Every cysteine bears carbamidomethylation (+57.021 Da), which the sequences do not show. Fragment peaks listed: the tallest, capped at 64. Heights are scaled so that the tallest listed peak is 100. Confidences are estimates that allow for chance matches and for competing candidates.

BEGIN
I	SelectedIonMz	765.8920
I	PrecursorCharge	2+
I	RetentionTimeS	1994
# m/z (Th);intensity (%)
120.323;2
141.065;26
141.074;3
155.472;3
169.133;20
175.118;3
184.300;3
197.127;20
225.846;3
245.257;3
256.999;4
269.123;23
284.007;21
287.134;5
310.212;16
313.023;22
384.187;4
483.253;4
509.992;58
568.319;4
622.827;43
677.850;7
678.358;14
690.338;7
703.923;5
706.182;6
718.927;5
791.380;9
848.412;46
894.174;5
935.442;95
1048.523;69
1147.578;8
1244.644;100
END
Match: GTQPVLSGTGEETVR
Match probability: 99%
Elemental formula: C63H107N19O25; Calculated mass: 1529.7686 Da; Precursor error: +0.6 ppm; Source protein: BTB/POZ domain-containing protein KCTD3 (KCTD3, Q9Y597); Residues whose order the peaks leave open: G1-Q3, G10-V14
Ion assignments: 1244.644 (y(12)), 935.442 (y(9)), 1048.523 (y(10)), 848.412 (y(8)), 622.827 (y(12)(2+)), 141.065 (b(2)-18), 269.123 (b(3)-18), 169.133 (internal-PV-28), 197.127 (internal-PV), 310.212 (internal-PVL), 791.380 (y(7)), 1147.578 (y(11)), 677.850 (y(13)-18(2+)), 690.338 (y(6)), 287.134 (b(3)), 384.187 (b(4)), 483.253 (b(5)), 175.118 (y(1))

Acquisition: Source organism: Homo sapiens. The fragments were produced by HCD.